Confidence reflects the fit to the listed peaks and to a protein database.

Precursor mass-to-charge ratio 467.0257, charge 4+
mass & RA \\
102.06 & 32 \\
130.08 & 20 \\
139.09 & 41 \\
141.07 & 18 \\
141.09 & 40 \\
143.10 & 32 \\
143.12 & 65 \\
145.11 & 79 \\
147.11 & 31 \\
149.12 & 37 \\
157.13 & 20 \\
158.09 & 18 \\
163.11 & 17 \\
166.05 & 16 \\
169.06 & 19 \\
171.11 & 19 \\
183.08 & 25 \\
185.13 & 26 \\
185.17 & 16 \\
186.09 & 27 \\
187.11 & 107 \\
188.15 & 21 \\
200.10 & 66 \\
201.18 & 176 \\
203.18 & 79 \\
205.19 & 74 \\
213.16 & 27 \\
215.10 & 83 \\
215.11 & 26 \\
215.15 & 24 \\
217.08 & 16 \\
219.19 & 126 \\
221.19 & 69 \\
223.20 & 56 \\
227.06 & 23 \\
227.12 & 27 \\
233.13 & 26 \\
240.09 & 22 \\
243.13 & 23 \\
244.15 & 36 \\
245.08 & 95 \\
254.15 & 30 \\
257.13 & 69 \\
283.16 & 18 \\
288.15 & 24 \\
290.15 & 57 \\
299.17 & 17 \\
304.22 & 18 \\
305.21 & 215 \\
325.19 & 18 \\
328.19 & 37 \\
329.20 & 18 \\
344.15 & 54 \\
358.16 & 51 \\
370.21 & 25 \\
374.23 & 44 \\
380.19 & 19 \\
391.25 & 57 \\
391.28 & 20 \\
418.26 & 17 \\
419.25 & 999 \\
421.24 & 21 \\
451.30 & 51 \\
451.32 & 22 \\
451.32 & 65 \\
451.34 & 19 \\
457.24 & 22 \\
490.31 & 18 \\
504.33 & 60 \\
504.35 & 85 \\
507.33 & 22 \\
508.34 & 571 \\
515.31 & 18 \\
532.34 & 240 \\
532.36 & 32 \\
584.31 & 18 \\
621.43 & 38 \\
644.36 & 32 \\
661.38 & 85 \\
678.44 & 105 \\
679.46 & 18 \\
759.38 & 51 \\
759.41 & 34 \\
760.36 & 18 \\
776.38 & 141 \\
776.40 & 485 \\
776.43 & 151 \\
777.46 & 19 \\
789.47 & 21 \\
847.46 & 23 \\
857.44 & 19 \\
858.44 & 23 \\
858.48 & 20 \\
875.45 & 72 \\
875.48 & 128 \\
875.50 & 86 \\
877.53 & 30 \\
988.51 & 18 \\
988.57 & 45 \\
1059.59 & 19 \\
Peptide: [iTRAQ8plex]-NIEDVIAQGIGK[iTRAQ8plex]
Posterior probability: 99%
PTMs: an iTRAQ 8-plex tag on the N-terminus and an iTRAQ 8-plex tag on K12
Molecular formula: C68[13C]14H141N21[15N]2O25
Calculated mass: 1864.0879 Da
Mass error: -7.6 ppm
Bonds covered: 11 of 11
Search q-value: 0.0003
From protein: Large ribosomal subunit protein P2 (RPLP2, A0ABI7W5G5)
Organism: Felis catus
Observed mass: 1864.074 Da
Order not shown by the fragments: none
Matched peaks:
ion	m/z
y1	451.32
y2	508.34
y3	621.43
y4	678.44
y6	877.53
b1	419.25
b2	532.34
b3	661.38
b4	776.40
b5	875.48
b6	988.57
b7	1059.59
y5-NH3	789.47
b2-NH3	515.31
b3-NH3	644.36
b4-NH3	759.38
b5-NH3	858.44
a1	391.25
a2	504.35
internal GI-CO	143.12
internal IA-CO	157.13
internal QG-CO	158.09
internal GI	171.11
internal IA	185.13
internal QG	186.09
internal AQ	200.10
internal ED-CO	217.08
internal IE	243.13
internal ED	245.08
internal AQG	257.13
internal QGI	299.17
internal EDV	344.15
internal IED	358.16
immonium E	102.06
tag ion	305.21

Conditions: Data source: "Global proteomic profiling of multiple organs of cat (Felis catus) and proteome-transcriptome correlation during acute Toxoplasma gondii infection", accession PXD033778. Material from Felis catus was analysed. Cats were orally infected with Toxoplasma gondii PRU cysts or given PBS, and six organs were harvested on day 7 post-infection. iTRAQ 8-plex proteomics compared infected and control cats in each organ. The sample: time: 7 days post-infection. The digestion used trypsin. The measurements were made on TripleTOF 5600.